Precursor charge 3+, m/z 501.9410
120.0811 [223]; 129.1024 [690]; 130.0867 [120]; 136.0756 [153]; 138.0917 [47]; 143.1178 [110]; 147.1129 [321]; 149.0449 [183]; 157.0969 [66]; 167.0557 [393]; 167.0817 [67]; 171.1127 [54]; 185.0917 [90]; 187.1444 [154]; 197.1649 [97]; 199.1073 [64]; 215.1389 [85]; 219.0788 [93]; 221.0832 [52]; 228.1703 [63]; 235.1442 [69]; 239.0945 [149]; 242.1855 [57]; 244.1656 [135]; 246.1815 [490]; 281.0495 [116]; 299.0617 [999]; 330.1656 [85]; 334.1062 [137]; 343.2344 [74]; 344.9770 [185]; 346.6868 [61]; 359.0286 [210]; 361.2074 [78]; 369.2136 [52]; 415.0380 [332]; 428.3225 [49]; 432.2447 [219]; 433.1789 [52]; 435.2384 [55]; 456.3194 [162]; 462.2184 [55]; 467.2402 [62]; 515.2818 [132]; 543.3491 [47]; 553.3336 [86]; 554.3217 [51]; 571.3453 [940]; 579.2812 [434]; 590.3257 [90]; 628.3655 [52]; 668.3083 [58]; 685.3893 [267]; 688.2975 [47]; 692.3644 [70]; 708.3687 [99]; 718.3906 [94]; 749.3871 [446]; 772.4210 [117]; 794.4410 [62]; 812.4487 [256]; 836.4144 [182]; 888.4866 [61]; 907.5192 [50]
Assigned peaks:
147.1129  y1
246.1815  y2
361.2074  y3
432.2447  y4
579.2812  y5
692.3644  y6
346.6868  y6++
749.3871  y7
836.4144  y8
467.2402  y9++
242.1855  b2
343.2344  b3
456.3194  b4
571.3453  b5
812.4487  b8
129.1024  y1-H2O
130.0867  y1-NH3
228.1703  y2-H2O
515.2818  y5-CH4SO
628.3655  y6-CH4SO
685.3893  y7-CH4SO
772.4210  y8-CH4SO
435.2384  y9-CH4SO++
553.3336  b5-H2O
554.3217  b5-NH3
369.2136  b7-H2O++
794.4410  b8-H2O
907.5192  b9-H2O
428.3225  a4
543.3491  a5
143.1178  int. GL-CO
157.0969  int. PS-CO
167.0817  int. PS-H2O
171.1127  int. GL
185.0917  int. PS
187.1444  int. IT-CO
215.1389  int. IT
219.0788  int. M(+15.99)A
330.1656  int. TID
334.1062  int. M(+15.99)AD
433.1789  int. M(+15.99)ADV
Possible sequences:
  KITIDPSGLM(+15.99)ADVK (prob. 99%)
Formula: C65H114N16O22S
Precursor error: -0.2 ppm
Share of listed intensity explained: 63%
Cleavages seen: 12 of 13
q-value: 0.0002
Observed mass: 1502.801 Da
Residues the ladder does not order: K1-I2

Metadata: The sample under study is from Flavobacterium johnsoniae. Experimental condition: strain: CJ1827 (streptomycin-resistant derivative of ATCC 17061); material: cell lysate; medium: Casitone Yeast Extract (CYE); extract: anti-GFP co-immunoprecipitation after DSSO cross-linking. Protease used: trypsin. Instrument | Q Exactive Plus. Multiply charged fragments may be listed at their singly charged m/z, since the data were charge-deconvoluted.